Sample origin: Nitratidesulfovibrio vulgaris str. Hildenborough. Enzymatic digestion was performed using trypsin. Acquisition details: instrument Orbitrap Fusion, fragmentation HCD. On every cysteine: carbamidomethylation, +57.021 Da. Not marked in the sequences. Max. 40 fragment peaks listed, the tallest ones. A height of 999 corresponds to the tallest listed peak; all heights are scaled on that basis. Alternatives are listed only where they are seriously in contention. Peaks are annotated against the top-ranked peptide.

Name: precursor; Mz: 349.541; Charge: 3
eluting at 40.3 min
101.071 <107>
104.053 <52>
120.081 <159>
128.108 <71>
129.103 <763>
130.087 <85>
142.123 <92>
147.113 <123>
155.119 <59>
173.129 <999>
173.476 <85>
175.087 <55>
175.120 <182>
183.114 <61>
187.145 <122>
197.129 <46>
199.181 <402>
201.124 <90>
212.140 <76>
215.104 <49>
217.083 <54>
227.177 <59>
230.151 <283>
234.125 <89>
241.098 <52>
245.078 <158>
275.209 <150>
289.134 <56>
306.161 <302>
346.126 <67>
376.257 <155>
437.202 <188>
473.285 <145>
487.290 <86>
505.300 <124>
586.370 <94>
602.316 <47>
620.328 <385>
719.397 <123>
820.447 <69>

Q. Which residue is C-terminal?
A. Lysine [K].

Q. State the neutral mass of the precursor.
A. The calculation (m/z − 1.00728) × 3 returns 1045.601 Da.

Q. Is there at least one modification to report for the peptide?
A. Negative.

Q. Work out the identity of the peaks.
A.
mz,ion
147.113,y1+
275.209,y2+
376.257,y3+
505.300,y4+
620.328,y5+
719.397,y6+
820.447,y7+
227.177,b2+
129.103,y1-H2O+
130.087,y1-NH3+
487.290,y4-H2O+
602.316,y5-H2O+
199.181,a2+
346.126,internal-DET

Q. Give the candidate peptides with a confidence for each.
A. LLTVDETKK
P(correct): 0.99

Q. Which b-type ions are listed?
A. b2.

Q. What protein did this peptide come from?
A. Rhodanese-like domain protein (DVU_2752, Q727V2), residues 51 to 59.

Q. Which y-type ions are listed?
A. y1, y2, y3, y4, y5, y6 and y7.

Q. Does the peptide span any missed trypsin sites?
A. The count is 1, after K8.